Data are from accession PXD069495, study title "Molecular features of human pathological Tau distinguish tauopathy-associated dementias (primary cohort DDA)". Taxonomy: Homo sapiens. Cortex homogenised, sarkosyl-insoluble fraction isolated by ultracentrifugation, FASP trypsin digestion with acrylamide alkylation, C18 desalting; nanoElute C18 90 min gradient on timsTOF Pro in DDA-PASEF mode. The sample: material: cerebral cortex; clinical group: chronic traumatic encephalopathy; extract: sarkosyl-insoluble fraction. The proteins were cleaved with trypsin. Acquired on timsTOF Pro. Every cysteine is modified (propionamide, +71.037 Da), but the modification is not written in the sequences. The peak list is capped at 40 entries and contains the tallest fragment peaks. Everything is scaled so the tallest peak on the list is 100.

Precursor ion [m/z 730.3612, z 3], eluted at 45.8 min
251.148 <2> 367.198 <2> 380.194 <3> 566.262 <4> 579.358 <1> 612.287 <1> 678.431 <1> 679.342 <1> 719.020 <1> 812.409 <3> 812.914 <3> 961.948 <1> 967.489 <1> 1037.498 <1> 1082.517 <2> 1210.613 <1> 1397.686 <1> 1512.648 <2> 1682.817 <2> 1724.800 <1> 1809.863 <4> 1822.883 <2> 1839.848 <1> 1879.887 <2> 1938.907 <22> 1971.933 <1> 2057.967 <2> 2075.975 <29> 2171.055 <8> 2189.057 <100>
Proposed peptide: IHEADINADKDCDVLVGYK
Conf.: high
PTMs: only the fixed ones; Calculated mass: 2188.0470 Da; Error: +6.7 ppm; Intensity explained: 89%; Bond coverage: 12 of 18; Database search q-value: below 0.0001; Protein's organism: Homo sapiens; Precursor neutral mass: 2188.062 Da
Explained peaks:
367.20 y(3)
579.36 y(5)
678.43 y(6)
967.49 y(8)
1082.52 y(9)
1210.61 y(10)
812.41 y(14)++
1809.86 y(16)
1938.91 y(17)
2075.98 y(18)
251.15 b(2)
380.19 b(3)
566.26 b(5)
679.34 b(6)
1822.88 b(16)
1879.89 b(17)
2057.97 y(18)-H2O
2189.06 parent
812.91 y(14)++ 13C